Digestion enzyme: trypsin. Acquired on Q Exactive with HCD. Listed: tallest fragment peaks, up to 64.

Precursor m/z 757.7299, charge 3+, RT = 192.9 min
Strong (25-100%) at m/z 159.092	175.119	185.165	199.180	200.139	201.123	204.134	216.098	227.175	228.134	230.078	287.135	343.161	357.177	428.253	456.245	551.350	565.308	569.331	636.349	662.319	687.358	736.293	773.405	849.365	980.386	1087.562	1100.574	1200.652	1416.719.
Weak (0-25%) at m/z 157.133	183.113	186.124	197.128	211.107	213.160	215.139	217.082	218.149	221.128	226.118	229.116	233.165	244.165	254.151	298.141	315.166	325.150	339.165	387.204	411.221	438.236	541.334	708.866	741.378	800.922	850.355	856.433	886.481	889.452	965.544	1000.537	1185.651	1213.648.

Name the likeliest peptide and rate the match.
LDNLSQALSELSNLHAYNLR (0.99)

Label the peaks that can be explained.
456.245 is b4, 773.405 is y6, 343.161 is b3, 636.349 is y5, 428.253 is a4, 175.119 is y1, 1087.562 is y9, 1416.719 is y12, 287.135 is internal-SQA, 565.308 is y4, 201.123 is a2, 1200.652 is y10, 1000.537 is y8, 229.116 is b2, 886.481 is y7, 708.866 is y12++, 438.236 is b4-H2O, 800.922 is y14++, 387.204 is y6++, 315.166 is a3, 211.107 is b2-H2O, 325.150 is b3-H2O, 856.433 is y15-NH3++

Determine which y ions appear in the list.
y1, y4, y5, y6, y7, y8, y9, y10, y12 and y14.

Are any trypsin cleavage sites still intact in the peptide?
No missed cleavages.